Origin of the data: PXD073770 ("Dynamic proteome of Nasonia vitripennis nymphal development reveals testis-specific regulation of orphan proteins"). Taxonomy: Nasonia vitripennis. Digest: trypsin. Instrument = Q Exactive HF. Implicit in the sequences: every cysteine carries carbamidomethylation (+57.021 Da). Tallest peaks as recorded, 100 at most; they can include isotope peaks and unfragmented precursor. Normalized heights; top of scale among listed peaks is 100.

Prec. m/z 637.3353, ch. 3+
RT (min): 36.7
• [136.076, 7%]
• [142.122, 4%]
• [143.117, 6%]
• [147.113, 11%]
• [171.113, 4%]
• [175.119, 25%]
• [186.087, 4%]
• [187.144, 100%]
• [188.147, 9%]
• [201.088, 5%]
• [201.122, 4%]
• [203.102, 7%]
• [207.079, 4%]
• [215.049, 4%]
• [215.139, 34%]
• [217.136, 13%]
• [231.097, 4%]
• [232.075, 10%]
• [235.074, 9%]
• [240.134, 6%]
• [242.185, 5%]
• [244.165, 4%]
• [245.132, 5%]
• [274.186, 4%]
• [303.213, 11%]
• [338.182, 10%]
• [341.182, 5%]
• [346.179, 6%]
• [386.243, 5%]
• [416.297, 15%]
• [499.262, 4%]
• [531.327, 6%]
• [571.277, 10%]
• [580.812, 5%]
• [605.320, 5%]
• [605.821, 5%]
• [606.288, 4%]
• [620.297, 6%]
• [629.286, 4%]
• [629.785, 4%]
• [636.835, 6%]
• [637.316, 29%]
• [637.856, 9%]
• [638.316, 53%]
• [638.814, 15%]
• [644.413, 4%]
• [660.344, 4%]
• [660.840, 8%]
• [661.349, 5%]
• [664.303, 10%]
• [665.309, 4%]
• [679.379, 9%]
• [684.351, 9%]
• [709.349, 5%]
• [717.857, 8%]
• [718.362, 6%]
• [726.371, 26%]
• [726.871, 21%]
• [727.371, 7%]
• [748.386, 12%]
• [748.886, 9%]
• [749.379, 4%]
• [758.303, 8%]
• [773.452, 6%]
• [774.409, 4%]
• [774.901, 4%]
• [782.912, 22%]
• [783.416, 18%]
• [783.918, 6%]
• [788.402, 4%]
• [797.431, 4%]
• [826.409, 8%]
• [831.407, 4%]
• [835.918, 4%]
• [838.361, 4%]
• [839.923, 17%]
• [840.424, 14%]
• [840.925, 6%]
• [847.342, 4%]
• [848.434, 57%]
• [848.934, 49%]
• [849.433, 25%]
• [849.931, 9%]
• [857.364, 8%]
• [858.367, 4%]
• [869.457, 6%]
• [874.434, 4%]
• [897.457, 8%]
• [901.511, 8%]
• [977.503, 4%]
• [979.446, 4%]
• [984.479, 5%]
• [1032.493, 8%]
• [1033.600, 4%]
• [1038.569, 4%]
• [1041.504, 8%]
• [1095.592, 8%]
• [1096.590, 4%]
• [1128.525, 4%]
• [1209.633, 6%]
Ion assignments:
a2	187.144
y14^2	848.434
y14^2 13C	848.934
b2	215.139
y12^2	726.371
y1	175.119
y14^2 13C2	849.433
y13^2	782.912
y12^2 13C	726.871
y13^2 13C	783.416
y14-NH3^2	839.923
y3	416.297
y14-NH3^2 13C	840.424
IM-CO internal	217.136
y2	303.213
a2 13C	188.147
y14^2 13C3	849.931
y12-NH3^2	717.857
y11-NH3^2	660.840
y7	901.511
y9	1095.592
y12^2 13C2	727.371
y13^2 13C2	783.918
y4	531.327
y14-NH3^2 13C2	840.925
y10	1209.633
y12-NH3^2 13C	718.362
y6	773.452
b3	346.179
y10^2	605.320
IM internal	245.132
IK internal	242.185
y10^2 13C	605.821
y8	1038.569
y9 13C	1096.590
y11-H2O^2	660.344
y5	644.413
Proposed peptide: TIMLNQNGHQEIDIKR
ID confidence: 99%
Calculated mass: 1908.9840 Da
Matched intensity: 56%
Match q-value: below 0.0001
Protein match: T-complex protein 1 subunit gamma (A0A7M6UMW5)
Protein positions: 185-200
Measured neutral mass: 1908.984 Da
Residues whose order the peaks leave open: T1-I2, N5-Q6